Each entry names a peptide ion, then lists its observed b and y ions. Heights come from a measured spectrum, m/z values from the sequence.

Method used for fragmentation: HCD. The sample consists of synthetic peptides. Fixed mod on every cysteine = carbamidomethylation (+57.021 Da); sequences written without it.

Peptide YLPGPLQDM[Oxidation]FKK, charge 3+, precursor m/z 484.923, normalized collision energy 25
147.113 (20) (y(1)+)
277.155 (100) (b(2)+)
511.771 (60) (y(8)++)
540.281 (50) (y(9)++)
569.312 (10) (y(4)+)
588.808 (999) (y(10)++)
645.350 (10) (y(11)++)

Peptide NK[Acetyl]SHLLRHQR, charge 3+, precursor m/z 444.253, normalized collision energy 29
175.119 (40) (y(1)+)
285.156 (120) (b(2)+)
298.672 (20) (y(4)++)
355.214 (30) (y(5)++)
411.756 (90) (y(6)++)
440.236 (30) (y(3)+)
480.286 (210) (y(7)++)
514.791 (30) (b(8)++)
523.802 (999) (y(8)++)
596.338 (10) (y(4)+)
608.855 (210) (y(9)++)

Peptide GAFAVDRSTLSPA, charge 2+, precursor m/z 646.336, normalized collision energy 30
187.108 (999) (y(2)+)
274.140 (210) (y(3)+)
276.134 (120) (b(3)+)
347.171 (60) (b(4)+)
446.240 (10) (b(5)+)
717.368 (20) (b(7)+)
731.405 (10) (y(7)+)
846.432 (80) (y(8)+)
905.448 (40) (b(9)+)
945.500 (90) (y(9)+)
1016.537 (60) (y(10)+)
1018.532 (150) (b(10)+)
1105.564 (420) (b(11)+)

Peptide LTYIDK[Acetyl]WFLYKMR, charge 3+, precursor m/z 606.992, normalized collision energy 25
215.139 (140) (b(2)+)
378.202 (20) (b(3)+)
429.239 (10) (y(6)++)
597.318 (40) (y(4)+)
607.331 (150) (y(8)++)
664.845 (210) (y(9)++)
710.402 (30) (y(5)+)
721.387 (340) (y(10)++)
802.918 (999) (y(11)++)
853.442 (400) (y(12)++)
857.470 (20) (y(6)+)
1043.550 (40) (y(7)+)
1328.682 (10) (y(9)+)